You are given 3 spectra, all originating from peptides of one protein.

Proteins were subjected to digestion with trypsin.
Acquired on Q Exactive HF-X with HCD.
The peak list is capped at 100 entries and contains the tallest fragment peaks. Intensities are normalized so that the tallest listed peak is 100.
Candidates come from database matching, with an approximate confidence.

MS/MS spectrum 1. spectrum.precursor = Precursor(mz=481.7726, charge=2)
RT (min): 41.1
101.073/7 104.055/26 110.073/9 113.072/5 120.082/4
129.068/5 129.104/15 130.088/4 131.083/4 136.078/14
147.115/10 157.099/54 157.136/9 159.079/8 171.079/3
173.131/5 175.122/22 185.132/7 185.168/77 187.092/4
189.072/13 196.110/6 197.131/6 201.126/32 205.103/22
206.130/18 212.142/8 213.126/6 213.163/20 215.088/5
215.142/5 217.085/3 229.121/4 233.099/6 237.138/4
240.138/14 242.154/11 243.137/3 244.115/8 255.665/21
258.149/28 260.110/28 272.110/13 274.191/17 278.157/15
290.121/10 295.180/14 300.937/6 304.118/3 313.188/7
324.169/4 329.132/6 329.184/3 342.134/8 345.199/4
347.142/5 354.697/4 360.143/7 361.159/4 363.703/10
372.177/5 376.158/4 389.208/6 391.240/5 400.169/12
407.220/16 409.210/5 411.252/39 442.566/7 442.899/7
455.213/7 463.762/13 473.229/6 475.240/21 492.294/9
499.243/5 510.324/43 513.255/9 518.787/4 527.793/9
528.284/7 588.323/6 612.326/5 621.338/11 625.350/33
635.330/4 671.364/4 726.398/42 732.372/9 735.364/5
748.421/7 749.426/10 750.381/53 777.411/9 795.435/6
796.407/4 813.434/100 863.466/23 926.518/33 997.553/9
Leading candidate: VLEETLMK
Reliability: very high, 99%
Assigned peaks: 185.17: a2 | 750.38: y6 | 104.06: imm(M) | 863.47: y7 | 213.16: b2 | 278.16: y2 | 129.10: y1-H2O | 621.34: y5 | 147.12: y1 | 492.29: y4 | 732.37: y6-H2O | 391.24: y3 | 130.09: y1-NH3
Looks chimeric with: VGTMGALSTDVHVR, 3+, precursor 481.59. Ions: 157.10: b2 | 175.12: y1 | 258.15: b3 | 274.19: y2 | 411.25: y3 | 510.32: y4 | 625.35: y5 | 726.40: y6 | 813.43: y7 | 926.52: y8 | 997.55: y9

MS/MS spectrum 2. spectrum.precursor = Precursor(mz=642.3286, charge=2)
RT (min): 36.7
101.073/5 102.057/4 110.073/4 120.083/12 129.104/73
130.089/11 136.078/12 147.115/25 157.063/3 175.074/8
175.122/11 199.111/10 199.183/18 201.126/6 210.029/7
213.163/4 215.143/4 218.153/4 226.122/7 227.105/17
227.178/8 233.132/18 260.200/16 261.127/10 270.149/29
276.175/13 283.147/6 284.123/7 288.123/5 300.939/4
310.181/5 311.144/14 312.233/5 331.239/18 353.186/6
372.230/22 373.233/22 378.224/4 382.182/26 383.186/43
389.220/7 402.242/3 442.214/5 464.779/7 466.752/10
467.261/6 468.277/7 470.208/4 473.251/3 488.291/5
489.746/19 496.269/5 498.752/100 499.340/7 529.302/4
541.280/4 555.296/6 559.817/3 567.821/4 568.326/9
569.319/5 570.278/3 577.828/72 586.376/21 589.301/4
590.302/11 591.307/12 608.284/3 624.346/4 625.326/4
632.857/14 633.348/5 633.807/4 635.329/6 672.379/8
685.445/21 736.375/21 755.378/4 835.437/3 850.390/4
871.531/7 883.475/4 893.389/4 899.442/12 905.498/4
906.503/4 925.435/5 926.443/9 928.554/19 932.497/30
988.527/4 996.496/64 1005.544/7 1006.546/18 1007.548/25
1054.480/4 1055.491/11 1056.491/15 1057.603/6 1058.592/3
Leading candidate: SSIPYTM[+15.9949]VGGQK
Reliability: very high, 99%
Assigned peaks: 498.75: y9 2+ | 129.10: y1-H2O | 996.50: y9 | 932.50: y9-CH4SO | 270.15: b3-H2O | 147.12: y1 | 736.38: y7 | 489.75: y9-H2O 2+ | 899.44: y8 | 136.08: imm(Y) | 590.30: y11-NH3 2+ | 130.09: y1-NH3 | 466.75: y9-CH4SO 2+ | 175.07: b2 | 672.38: y7-CH4SO | 389.22: y4 | 635.33: y6 | 555.30: y10 2+ | 101.07: imm(Q) | 488.29: y5 | 608.28: internal PYTM[+15.9949]V | 157.06: b2-H2O | 835.44: y8-CH4SO
Looks chimeric with: GAPEGWVSPVKR, 2+, precursor 641.86. Ions: 175.12: y1 | 226.12: b3 | 499.34: y4 | 586.38: y5 | 685.45: y6 | 871.53: y7 | 928.55: y8

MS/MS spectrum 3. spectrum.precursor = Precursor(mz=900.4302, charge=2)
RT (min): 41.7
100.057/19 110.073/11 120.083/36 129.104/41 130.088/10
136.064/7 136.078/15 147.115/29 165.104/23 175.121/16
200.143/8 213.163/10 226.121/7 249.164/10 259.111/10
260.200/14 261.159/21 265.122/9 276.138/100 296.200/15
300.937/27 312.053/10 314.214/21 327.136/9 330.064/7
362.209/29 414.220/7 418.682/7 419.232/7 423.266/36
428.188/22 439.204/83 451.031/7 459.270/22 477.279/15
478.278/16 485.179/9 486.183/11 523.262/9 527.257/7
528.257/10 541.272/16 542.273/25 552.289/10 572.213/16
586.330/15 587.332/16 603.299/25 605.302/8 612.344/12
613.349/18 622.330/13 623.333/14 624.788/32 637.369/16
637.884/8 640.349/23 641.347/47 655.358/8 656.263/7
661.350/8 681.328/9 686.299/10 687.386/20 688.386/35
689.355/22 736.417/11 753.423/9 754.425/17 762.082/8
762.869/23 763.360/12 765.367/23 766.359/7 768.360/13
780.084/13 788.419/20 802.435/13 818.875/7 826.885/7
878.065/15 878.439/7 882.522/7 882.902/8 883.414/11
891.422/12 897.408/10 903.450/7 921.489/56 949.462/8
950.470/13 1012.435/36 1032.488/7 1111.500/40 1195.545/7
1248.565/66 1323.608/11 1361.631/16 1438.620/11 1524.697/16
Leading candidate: FQYIHVDEYQDTNK
Reliability: very high, 99%
Assigned peaks: 276.14: b2 | 439.20: b3 | 1248.57: y10 | 129.10: y1-H2O | 1111.50: y9 | 1012.44: y8 | 120.08: imm(F) | 624.79: y10 2+ | 362.21: y3 | 147.12: y1 | 762.87: y12 2+ | 689.36: b5 | 261.16: y2 | 788.42: b6 | 1524.70: y12 | 1361.63: y11 | 136.08: imm(Y) | 768.36: y6 | 891.42: precursor-H2O 2+ | 1323.61: b10 | 110.07: imm(H) | 259.11: b2-NH3 | 897.41: y7 | 130.09: y1-NH3 | 552.29: b4 | 681.33: y11 2+ | 661.35: a5 | 605.30: y5 | 414.22: internal YIH | 1032.49: b8 | 1195.55: b9 | 826.89: y13 2+ | 903.45: b7

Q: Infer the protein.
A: ATP-dependent DNA helicase (pcrA, A0A2X0S2N2, Brochothrix thermosphacta).

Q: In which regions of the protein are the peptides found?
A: FQYIHVDEYQDTNK (217-230), VLEETLMK (364-371), SSIPYTMVGGQK (372-383).

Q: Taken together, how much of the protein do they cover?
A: Coverage: 34 of 736 residues, 5%.